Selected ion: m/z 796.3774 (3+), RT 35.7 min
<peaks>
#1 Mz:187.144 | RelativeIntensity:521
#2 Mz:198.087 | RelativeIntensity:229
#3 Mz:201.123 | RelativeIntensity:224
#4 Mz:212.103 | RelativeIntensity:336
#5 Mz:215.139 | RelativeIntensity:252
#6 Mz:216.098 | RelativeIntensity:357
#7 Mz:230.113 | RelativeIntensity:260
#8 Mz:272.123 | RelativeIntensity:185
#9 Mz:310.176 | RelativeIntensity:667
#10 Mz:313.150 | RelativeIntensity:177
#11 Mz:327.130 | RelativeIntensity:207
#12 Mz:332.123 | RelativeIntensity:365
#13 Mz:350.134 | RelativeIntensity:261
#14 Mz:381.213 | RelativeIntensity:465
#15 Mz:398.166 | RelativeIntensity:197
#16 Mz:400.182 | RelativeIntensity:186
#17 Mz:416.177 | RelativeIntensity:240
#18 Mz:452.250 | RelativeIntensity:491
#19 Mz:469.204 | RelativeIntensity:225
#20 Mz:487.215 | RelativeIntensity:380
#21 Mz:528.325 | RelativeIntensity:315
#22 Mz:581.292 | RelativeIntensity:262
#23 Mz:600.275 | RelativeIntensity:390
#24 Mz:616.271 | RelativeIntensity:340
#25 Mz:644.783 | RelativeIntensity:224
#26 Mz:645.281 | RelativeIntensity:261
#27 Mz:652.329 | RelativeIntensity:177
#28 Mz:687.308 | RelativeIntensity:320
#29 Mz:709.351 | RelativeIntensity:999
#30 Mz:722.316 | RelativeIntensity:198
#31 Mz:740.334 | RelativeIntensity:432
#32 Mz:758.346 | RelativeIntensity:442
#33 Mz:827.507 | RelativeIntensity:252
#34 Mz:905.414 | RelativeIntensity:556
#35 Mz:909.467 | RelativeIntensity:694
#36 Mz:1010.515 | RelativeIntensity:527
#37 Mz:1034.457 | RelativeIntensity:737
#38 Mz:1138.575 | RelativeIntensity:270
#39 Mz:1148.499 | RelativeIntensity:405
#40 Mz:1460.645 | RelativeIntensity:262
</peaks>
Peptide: DSFIHSAFENTGATISGAEAAYK
Match probability: 99%
Mods: none
Error: +1.1 ppm
Backbone bonds with an ion: 16 of 22
Source protein: Thiamine pyrophosphate TPP-binding domain-containing protein (Cthe_2393, A3DI16)
Precursor neutral mass: 2386.110 Da
Order not fixed by the main ion series: D1-F3, I4-H5, G12-A13, I15-S16, Y22-K23
Fragment annotation: internal-TI-CO = 187.144; internal-NT-H2O = 198.087; internal-IS = 201.123; internal-TGA-H2O = 212.103; internal-TI = 215.139; internal-NT = 216.098; internal-TGA = 230.113; internal-AEA = 272.123; y2 = 310.176; b3-H2O = 332.123; b3 = 350.134; y3 = 381.213; y4 = 452.250; y5 = 581.292; b5 = 600.275; b11-H2O²⁺ = 616.271; b12-H2O²⁺ = 644.783; b12-H2O²⁺ 13C = 645.281; y6 = 652.329; b6 = 687.308; y7 = 709.351; b7-H2O = 740.334; b7 = 758.346; b8 = 905.414; y9 = 909.467; y10 = 1010.515; b9 = 1034.457; y12 = 1138.575; b10 = 1148.499; b14-H2O = 1460.645

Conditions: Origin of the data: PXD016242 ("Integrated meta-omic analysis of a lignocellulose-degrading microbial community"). Conditions of this sample: organism: SEM1b microbial consortium (Ruminiclostridium thermocellum, Coprothermobacter proteolyticus, Methanothermobacter thermautotrophicus and others); material: cells from culture; medium: spruce cellulose medium; time: 13 h. Proteins were cut into peptides with trypsin. How were the spectra acquired? On Q Exactive, using HCD.